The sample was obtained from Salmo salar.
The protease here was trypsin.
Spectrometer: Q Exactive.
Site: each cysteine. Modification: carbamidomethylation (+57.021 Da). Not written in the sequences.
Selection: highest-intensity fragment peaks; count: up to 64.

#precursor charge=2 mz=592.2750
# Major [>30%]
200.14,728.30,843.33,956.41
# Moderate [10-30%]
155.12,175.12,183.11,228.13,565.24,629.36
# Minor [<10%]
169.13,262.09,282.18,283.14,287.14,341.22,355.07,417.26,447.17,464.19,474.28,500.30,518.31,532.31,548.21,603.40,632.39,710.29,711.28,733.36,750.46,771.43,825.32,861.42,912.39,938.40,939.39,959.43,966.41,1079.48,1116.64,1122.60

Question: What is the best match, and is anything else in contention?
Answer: NILDYTCER 99%

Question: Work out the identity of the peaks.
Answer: {"a2": 200.14, "y7": 956.41, "y5": 728.30, "y6": 843.33, "b2": 228.13, "y1": 175.12, "y4": 565.24, "y3-NH3": 447.17, "y3": 464.19, "y7-NH3": 939.39, "y5-NH3": 711.28, "y4-NH3": 548.21, "b3": 341.22, "y2-NH3": 287.14, "int. TC": 262.09, "y5-H2O": 710.29, "y7-H2O": 938.40, "y6-H2O": 825.32}

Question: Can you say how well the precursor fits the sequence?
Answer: The theoretical m/z is 592.2742, which gives an error of +1.3 ppm.

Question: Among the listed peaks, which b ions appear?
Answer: b2 and b3.

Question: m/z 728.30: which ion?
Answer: The peak at m/z 728.30 belongs to y5, i.e. the last 5 residues (YTCER), charge 1+.

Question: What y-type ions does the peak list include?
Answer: y1, y3, y4, y5, y6 and y7.